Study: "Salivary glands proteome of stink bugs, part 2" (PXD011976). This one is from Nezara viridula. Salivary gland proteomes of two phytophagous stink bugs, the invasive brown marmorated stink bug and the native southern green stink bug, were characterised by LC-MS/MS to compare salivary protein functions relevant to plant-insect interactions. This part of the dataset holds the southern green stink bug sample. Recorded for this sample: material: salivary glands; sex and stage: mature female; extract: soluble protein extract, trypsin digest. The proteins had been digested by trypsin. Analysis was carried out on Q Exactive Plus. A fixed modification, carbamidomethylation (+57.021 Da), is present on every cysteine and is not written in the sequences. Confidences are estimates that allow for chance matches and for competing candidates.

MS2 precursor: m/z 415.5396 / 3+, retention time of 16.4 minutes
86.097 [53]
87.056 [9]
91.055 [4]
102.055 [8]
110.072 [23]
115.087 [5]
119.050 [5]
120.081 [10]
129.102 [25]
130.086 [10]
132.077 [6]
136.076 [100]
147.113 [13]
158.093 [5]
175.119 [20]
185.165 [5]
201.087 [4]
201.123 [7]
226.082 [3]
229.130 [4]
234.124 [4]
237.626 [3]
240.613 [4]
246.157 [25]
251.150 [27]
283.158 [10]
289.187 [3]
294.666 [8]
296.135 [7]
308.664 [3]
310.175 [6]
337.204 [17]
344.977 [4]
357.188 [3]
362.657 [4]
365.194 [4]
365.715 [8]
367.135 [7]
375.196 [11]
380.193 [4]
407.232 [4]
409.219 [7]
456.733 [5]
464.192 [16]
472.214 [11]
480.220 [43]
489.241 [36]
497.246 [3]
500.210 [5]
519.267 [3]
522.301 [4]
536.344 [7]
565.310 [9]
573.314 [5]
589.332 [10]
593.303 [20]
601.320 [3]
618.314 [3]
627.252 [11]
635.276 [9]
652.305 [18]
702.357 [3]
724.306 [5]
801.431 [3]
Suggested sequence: LHNDIYNEAR
Posterior probability: 0.99
PTMs: none | Calculated mass: 1243.5945 Da | Mass error: +1.9 ppm | Backbone bonds with an ion: 8 of 9 | Protein: Methionine aminopeptidase 2 (NEZAVI_LOCUS5968, A0A9P0MH79) | Neutral mass: 1243.597 Da
Peak identities: 86.097: imm L/I, 87.056: imm N, 102.055: imm E, 110.072: imm H, 136.076: imm Y, 158.093: y1-NH3, 175.119: y1, 201.087: internal-EA, 229.130: y2-NH3, 240.613: b4++, 246.157: y2, 251.150: b2, 357.188: y3-H2O, 365.194: b3, 367.135: internal-HND, 375.196: y3, 472.214: y4-NH3, 480.220: b4, 489.241: y4, 565.310: a5, 593.303: b5, 635.276: y5-NH3, 652.305: y5